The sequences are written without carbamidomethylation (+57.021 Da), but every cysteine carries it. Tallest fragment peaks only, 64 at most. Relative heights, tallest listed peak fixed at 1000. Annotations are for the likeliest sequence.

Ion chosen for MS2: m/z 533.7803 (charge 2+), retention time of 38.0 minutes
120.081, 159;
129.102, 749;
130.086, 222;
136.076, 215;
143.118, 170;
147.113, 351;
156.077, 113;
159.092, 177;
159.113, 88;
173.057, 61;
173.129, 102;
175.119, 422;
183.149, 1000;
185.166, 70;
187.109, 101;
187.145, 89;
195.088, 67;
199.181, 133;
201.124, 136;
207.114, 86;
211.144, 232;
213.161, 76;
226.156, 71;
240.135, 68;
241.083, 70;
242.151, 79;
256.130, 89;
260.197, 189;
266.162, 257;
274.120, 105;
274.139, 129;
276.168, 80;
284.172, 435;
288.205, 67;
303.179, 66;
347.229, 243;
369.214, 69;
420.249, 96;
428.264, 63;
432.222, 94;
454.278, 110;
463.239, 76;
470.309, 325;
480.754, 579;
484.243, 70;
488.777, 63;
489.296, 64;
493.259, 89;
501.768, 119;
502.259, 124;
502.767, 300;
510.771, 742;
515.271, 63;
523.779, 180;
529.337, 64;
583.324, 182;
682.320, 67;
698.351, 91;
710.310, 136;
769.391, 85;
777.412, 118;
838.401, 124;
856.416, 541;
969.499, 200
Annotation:
147.113,y1 +K
284.172,y2 +H
454.278,y4 +GL
583.324,y5 +E
698.351,y6 +D
769.391,y7 +A
856.416,y8 +S
969.499,y9 +L
211.144,b2 +PL
369.214,b4 +SA
484.243,b5 +D
129.102,y1-H2O
130.086,y1-NH3
266.162,y2-H2O
838.401,y8-H2O
183.149,a2
Proposed sequence: PLSADEGLHK (99%)
Mods: none
Elemental formula: C46H75N13O16
Precursor mass error: +0.5 ppm
Matched intensity: 41%
Source protein: Collagen alpha-1(XIV) chain (COL14A1, Q05707)
Protein positions: 646-655
Species: Homo sapiens
Measured neutral mass: 1065.546 Da

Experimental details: Sample species: Homo sapiens. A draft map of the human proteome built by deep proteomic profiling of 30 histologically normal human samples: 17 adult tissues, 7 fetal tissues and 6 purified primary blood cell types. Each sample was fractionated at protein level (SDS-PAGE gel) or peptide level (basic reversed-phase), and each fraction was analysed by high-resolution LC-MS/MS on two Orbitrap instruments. Frag. method: HCD.